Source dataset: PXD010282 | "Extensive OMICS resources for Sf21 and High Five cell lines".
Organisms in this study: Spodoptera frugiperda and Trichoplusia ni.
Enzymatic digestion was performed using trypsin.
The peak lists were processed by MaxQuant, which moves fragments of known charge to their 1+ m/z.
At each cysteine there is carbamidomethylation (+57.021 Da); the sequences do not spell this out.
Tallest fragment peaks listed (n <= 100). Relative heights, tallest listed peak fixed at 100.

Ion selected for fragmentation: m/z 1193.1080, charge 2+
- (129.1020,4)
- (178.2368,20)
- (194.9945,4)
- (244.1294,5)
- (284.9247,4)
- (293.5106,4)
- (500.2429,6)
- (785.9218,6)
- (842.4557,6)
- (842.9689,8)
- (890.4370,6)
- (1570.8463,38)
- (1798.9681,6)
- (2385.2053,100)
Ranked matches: {"GVVDSEDLPLNISREMLQQNK": 0.60}
Neutral mass: 2384.201 Da
Peak labels: 129.10 (a2); 244.13 (y2-NH3); 500.24 (y4-NH3); 785.92 (y13²⁺); 842.46 (y14²⁺); 890.44 (y7); 1570.85 (y13); 1798.97 (y15); 2385.21 (precursor)